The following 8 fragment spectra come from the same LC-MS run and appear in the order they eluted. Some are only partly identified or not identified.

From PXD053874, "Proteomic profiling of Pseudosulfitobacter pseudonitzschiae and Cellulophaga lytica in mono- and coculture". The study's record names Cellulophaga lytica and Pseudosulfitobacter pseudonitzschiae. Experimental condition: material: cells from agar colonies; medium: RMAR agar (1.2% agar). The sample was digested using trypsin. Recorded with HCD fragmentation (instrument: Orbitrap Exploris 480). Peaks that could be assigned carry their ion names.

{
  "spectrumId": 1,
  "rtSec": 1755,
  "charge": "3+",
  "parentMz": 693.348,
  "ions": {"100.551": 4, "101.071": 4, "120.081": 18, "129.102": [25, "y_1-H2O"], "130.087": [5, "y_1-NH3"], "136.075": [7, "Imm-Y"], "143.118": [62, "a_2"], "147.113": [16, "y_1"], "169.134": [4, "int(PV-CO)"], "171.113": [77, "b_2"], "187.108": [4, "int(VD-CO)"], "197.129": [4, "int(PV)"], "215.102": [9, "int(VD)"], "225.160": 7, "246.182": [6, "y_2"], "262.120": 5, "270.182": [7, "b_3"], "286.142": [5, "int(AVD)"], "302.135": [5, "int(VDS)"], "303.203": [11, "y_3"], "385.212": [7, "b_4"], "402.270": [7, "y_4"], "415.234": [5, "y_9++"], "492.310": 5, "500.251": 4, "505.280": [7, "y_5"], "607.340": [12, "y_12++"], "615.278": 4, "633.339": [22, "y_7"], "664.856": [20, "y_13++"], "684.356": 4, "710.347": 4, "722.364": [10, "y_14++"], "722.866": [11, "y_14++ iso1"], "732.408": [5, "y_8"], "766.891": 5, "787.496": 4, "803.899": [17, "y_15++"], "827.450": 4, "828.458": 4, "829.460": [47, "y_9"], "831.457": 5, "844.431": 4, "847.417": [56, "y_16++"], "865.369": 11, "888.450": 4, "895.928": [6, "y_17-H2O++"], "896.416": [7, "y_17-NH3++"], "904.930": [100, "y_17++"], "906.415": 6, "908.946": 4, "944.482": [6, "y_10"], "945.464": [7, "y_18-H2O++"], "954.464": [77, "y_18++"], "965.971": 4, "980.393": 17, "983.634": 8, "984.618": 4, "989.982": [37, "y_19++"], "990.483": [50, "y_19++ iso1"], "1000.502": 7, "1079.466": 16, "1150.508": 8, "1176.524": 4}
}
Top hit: VAVDSYDDRIDPVGACVGVK
Assignment confidence: 90%
Competing matches: none

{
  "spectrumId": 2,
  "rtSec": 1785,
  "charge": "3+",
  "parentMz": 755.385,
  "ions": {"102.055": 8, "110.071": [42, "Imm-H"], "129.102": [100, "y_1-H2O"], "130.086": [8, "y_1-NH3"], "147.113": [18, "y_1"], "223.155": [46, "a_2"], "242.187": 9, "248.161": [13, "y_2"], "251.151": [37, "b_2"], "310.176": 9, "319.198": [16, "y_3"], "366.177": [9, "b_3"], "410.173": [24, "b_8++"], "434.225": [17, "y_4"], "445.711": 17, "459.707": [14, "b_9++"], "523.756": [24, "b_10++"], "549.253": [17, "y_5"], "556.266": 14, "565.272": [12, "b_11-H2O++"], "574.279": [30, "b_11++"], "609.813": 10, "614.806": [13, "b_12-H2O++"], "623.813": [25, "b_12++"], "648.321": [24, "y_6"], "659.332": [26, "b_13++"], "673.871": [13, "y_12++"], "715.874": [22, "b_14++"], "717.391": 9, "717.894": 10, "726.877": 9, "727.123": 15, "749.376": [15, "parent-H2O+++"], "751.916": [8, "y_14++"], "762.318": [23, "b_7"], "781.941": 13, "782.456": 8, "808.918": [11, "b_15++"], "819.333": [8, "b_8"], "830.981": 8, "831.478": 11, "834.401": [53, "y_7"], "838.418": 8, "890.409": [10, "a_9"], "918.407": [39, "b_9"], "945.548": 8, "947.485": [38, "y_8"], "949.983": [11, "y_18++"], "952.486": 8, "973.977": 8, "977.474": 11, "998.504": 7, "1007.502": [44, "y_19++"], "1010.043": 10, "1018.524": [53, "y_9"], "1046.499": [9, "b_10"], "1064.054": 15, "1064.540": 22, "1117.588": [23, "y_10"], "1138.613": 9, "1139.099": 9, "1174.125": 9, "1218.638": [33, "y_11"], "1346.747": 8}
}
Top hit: HIDAH(ox)GDGVKTVALWVDDATK
Assignment confidence: 70%
Competing matches: none

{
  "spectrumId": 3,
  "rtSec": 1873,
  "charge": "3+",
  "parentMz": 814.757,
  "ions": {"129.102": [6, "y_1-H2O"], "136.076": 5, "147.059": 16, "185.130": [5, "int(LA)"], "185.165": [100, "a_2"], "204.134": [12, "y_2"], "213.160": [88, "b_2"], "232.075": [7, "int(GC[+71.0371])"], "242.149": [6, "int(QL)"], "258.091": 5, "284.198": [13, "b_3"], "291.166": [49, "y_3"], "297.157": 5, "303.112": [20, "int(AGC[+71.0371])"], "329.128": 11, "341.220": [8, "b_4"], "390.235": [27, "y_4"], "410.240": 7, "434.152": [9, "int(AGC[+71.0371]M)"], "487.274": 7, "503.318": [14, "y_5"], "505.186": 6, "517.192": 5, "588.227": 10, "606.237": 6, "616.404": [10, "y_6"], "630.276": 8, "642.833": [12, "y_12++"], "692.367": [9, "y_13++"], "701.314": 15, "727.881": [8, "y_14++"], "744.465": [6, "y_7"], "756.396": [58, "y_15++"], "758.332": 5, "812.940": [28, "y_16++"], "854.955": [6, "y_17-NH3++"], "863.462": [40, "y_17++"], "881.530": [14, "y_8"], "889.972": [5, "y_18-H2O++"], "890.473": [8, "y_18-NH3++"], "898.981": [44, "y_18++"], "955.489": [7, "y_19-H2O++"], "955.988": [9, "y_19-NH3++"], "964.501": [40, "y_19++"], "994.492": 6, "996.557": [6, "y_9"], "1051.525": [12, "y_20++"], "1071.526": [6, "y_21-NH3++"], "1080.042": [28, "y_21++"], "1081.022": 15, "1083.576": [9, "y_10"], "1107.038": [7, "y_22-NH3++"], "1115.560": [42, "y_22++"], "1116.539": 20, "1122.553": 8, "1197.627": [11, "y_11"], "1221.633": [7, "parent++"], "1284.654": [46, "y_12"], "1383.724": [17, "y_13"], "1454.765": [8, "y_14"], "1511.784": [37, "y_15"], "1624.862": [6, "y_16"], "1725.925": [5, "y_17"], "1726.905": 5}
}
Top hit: VLAGC[+71.0371]MATIGAVSNSDHQLLVSGK
Assignment confidence: 90%
Competing matches: none

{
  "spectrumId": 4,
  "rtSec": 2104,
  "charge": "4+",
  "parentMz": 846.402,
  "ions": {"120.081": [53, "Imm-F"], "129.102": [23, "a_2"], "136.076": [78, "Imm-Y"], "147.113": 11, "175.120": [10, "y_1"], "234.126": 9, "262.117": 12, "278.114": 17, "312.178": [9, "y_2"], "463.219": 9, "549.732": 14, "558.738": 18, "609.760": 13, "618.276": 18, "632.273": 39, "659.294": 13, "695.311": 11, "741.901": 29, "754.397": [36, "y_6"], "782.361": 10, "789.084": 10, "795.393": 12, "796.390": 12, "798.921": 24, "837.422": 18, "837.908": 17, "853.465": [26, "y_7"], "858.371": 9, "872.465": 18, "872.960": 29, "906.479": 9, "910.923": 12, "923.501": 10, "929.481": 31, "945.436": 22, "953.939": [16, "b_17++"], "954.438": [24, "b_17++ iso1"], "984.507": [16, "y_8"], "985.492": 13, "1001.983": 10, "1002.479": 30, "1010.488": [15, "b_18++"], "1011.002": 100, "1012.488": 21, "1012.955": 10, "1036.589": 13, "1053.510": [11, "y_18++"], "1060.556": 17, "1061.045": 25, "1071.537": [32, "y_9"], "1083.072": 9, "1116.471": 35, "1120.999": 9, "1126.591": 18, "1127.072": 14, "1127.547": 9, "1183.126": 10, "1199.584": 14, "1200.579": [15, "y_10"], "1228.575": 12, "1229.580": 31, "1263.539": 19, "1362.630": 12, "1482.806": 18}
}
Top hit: VGYKEIGMDHFALENDSLYQ(deam)SMVTNNLHR
Assignment confidence: 50%
Competing matches: VGYKEIGMDHFALEN(deam)DSLYQSMVTNNLHR [30%]

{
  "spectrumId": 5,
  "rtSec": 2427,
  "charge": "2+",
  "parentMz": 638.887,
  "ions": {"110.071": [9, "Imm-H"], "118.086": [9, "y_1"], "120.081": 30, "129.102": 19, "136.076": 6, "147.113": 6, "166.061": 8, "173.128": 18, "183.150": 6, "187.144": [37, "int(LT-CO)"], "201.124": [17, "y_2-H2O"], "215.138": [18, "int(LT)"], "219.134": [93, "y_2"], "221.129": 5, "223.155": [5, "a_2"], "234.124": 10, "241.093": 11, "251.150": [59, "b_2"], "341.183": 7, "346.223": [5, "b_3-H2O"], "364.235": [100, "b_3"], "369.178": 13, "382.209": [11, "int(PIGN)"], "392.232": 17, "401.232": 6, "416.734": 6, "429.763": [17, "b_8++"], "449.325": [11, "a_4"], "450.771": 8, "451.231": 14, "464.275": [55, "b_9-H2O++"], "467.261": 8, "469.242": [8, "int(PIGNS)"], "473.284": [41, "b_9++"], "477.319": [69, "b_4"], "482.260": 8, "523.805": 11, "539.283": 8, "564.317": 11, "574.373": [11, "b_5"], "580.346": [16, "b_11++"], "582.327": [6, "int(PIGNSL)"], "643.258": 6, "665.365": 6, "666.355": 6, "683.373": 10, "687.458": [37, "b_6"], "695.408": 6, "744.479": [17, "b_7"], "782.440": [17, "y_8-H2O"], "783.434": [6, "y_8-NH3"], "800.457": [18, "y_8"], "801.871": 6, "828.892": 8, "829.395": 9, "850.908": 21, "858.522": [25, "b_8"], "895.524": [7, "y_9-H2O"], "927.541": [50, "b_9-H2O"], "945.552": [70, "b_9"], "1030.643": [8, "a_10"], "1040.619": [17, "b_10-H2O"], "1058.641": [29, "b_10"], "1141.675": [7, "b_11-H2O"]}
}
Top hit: LHLLPIGNSLTV
Assignment confidence: 99%
Competing matches: none
Modifications: none | Backbone bonds with an ion: 10 of 11 | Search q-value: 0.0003 | Specificity: one end was not made by the enzyme | Order taken from the database: L1-H2

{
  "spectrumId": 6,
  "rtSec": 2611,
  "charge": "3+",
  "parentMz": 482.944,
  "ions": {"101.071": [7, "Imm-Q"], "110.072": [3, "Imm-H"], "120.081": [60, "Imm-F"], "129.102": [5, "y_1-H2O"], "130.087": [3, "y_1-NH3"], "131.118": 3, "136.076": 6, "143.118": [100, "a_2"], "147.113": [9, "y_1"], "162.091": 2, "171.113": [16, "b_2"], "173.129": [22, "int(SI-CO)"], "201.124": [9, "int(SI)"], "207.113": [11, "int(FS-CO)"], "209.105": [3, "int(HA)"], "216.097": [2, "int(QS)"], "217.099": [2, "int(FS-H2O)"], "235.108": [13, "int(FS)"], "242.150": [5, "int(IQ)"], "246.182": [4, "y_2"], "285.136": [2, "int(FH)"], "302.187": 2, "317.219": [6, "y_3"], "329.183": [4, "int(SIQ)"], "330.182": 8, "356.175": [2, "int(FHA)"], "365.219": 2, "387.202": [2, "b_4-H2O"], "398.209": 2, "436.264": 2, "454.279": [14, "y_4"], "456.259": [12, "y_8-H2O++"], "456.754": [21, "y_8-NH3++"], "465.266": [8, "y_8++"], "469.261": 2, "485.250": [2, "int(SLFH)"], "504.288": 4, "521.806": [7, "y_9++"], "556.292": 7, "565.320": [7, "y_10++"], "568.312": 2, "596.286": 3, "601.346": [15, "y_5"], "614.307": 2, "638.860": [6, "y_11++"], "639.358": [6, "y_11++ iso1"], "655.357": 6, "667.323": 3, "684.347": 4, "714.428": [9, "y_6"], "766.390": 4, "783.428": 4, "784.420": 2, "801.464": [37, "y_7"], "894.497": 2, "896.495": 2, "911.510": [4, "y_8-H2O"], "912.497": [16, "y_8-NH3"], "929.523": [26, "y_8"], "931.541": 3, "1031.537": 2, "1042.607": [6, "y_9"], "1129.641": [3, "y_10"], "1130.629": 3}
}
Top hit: GIFSIQSLFHAVK
Assignment confidence: 99%
Competing matches: none
Modifications: none | Backbone bonds with an ion: 11 of 12 | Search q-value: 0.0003 | Specificity: one end was not made by the enzyme | Order taken from the database: G1-I2

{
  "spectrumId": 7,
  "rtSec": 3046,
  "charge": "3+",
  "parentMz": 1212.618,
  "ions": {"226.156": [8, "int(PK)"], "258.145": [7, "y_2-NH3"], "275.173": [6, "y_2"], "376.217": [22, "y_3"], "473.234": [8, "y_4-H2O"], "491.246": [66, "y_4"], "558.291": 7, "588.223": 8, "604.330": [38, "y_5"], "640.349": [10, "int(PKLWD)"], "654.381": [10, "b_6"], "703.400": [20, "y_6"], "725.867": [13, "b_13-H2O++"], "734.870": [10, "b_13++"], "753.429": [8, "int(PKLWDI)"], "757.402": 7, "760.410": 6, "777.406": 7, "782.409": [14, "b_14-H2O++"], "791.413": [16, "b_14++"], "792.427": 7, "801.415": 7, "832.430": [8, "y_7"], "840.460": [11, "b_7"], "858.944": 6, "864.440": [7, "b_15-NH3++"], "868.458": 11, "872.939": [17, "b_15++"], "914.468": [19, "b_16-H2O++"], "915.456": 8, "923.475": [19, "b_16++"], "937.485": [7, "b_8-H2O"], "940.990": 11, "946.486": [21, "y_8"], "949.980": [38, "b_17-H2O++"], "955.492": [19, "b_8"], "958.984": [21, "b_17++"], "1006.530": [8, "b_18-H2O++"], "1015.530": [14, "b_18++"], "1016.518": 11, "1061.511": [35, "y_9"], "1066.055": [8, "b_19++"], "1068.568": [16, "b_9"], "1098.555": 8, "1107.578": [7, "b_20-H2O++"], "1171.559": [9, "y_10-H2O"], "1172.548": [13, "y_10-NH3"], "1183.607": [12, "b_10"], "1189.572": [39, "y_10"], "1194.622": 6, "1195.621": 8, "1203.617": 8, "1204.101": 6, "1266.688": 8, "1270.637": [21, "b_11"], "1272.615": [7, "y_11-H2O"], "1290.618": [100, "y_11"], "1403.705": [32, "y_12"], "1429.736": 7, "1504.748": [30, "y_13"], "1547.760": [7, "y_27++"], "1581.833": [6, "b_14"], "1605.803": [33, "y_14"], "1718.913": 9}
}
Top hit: VTDPKLWDIDSPTLYTAITTITQDNEVIDTQK via the M+1 peak
Assignment confidence: 99%
Competing matches: none
Modifications: none | Backbone bonds with an ion: 25 of 31 | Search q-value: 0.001 | Order taken from the database: V1-K5, P12-T13, Q31-K32

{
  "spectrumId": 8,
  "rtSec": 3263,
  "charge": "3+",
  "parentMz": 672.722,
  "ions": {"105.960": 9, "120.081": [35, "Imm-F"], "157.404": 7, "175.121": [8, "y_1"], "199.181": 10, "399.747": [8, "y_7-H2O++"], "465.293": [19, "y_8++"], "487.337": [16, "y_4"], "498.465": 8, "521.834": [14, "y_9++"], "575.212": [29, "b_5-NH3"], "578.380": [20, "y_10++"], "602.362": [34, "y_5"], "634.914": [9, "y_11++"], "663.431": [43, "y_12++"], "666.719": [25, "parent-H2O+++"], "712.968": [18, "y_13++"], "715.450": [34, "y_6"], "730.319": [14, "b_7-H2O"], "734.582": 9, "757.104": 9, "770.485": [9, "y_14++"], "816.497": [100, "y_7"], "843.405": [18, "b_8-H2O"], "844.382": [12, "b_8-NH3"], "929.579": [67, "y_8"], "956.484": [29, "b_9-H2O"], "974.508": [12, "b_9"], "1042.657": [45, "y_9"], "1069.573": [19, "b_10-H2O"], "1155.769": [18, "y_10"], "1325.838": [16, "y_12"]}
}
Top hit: QSFNDVGLLLLTIDALKR
Assignment confidence: 99%
Competing matches: none
Modifications: none | Backbone bonds with an ion: 12 of 17 | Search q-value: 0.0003 | Specificity: one end was not made by the enzyme | Order taken from the database: Q1-N4, A15-K17